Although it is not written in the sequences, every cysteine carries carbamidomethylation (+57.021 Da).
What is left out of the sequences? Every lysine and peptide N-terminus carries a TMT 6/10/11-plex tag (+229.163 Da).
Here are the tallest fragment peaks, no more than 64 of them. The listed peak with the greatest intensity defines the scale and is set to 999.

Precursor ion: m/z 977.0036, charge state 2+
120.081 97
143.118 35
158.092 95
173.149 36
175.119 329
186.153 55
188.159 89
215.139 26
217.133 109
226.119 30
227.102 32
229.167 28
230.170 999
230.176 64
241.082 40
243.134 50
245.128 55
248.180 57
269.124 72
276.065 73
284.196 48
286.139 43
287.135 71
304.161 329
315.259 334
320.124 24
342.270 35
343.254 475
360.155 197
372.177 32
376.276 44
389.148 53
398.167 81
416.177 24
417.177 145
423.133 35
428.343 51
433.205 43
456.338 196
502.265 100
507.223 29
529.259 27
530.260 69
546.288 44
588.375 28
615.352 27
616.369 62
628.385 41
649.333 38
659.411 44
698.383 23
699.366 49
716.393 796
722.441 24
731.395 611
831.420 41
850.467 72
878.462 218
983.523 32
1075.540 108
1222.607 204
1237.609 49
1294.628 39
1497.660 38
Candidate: LICDFPFDGLLEER
Certainty: high
Not ruled out: n/a
Mods: only the fixed ones
Chemical formula: C86[13C]4H138N19[15N]O26S
Calculated monoisotopic mass: 1951.9916 Da
Precursor mass error: +0.5 ppm
Bonds covered: 12 of 13
Observed mass: 1951.993 Da
Stretches of unproven order: P6-F7
Fragment assignments:
120.081 97 immonium F
143.118 35 ?
158.092 95 y(1)-NH3
173.149 36 ?
175.119 329 y(1)
186.153 55 ?
188.159 89 ?
215.139 26 internal-LE-CO
217.133 109 internal-FP-CO
226.119 30 ?
227.102 32 ?
229.167 28 ?
230.170 999 tag ion
230.176 64 ?
241.082 40 ?
243.134 50 internal-LE
245.128 55 internal-FP
248.180 57 ?
269.124 72 ?
276.065 73 internal-CD
284.196 48 internal-GLL
286.139 43 internal-DGL
287.135 71 y(2)-NH3
304.161 329 y(2)
315.259 334 a(1)
320.124 24 internal-FDG
342.270 35 ?
343.254 475 b(1)
360.155 197 internal-DFP
372.177 32 internal-LEE
376.276 44 ?
389.148 53 internal-ICD
398.167 81 ?
416.177 24 y(3)-NH3
417.177 145 internal-PFDG
423.133 35 internal-CDF
428.343 51 a(2)
433.205 43 y(3)
456.338 196 b(2)
502.265 100 ?
507.223 29 internal-DFPF
529.259 27 y(4)-NH3
530.260 69 internal-PFDGL
546.288 44 y(4)
588.375 28 a(3)
615.352 27 ?
616.369 62 b(3)
628.385 41 ?
649.333 38 ?
659.411 44 ?
698.383 23 y(6)-H2O
699.366 49 y(6)-NH3
716.393 796 y(6)
722.441 24 ?
731.395 611 b(4)
831.420 41 y(7)
850.467 72 a(5)
878.462 218 b(5)
983.523 32 ?
1075.540 108 y(9)
1222.607 204 y(10)
1237.609 49 b(8)
1294.628 39 b(9)
1497.660 38 y(12)

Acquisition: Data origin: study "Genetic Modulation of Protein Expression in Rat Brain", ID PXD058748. The sample originates from Rattus norvegicus. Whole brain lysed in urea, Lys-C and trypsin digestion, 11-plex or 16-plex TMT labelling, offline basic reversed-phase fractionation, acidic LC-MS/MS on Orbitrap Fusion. Sample conditions: material: whole brain. Protease for the digest: trypsin. Spectra were acquired by HCD fragmentation; the instrument was Orbitrap Fusion.